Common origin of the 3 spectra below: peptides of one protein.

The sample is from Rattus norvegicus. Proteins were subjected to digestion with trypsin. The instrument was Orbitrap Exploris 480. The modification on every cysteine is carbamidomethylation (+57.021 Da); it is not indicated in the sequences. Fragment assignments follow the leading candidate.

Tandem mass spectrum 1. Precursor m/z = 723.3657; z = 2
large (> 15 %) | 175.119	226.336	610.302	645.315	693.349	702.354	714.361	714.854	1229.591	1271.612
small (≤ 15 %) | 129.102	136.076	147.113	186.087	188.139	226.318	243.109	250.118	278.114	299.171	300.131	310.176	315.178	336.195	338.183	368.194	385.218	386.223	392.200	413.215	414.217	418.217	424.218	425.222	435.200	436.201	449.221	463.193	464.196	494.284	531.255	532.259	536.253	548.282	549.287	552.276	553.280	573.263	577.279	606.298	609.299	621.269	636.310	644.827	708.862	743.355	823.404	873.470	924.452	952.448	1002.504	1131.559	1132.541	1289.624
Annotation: 714.854 precursor-NH3(2+); 175.119 y1; 714.361 precursor-H2O(2+); 1271.612 b10; 952.448 b8; 636.310 b10(2+); 494.284 y3; 573.263 b5; 315.178 b3; 823.404 b7; 924.452 a8; 136.076 Imm-Y; 873.470 y6; 1002.504 y7; 606.298 y4-NH3; 1131.559 y8; 743.355 y5-NH3
Interpretation: ASREEIHEYRR
Certainty: 99%

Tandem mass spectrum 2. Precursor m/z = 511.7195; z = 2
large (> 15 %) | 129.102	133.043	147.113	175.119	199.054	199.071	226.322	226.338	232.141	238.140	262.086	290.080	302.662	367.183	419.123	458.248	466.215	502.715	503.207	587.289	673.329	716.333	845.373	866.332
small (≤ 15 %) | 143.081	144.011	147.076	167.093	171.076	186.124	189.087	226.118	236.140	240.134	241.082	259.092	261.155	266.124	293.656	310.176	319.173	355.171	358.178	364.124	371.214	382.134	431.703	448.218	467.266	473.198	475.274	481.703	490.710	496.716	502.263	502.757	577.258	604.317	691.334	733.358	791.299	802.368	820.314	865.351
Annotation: 503.207 precursor-NH3(2+); 716.333 y6-NH3; 262.086 a2; 133.043 a1; 367.183 y6(2+); 290.080 b2; 238.140 y4(2+); 175.119 y1; 302.662 y5(2+); 502.715 precursor-H2O(2+); 587.289 y5-NH3; 458.248 y4-NH3; 232.141 y2; 845.373 y7-NH3; 419.123 b3; 475.274 y4; 431.703 y7(2+); 733.358 y6; 358.178 y6-H2O(2+); 791.299 b6; 604.317 y5; 293.656 y5-H2O(2+); 241.082 internal EE-H2O; 371.214 y3-NH3; 259.092 internal EE
Interpretation: CEEESRGR
Certainty: 99%

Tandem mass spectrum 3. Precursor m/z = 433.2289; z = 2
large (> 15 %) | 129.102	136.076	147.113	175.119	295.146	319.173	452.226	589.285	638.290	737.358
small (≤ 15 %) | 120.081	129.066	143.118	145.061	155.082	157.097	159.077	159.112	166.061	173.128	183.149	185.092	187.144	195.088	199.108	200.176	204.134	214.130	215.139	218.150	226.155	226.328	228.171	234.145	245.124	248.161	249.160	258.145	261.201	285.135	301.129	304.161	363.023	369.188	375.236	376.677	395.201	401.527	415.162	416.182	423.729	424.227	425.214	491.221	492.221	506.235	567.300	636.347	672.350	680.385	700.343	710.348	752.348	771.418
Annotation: 638.290 y6; 175.119 y1; 319.173 y3; 737.358 y7; 120.081 Imm-F; 491.221 y5; 375.236 b3; 424.227 precursor-H2O(2+); 228.171 b2; 245.124 y2-NH3; 200.176 a2
Interpretation: KVFGDGSR
Certainty: 99%

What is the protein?
Alpha-internexin (Ina, P23565).

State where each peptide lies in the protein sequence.
KVFGDGSR (17-24), CEEESRGR (182-189), ASREEIHEYRR (307-317).

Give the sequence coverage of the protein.
They account for 27 of the protein's 505 residues (5%).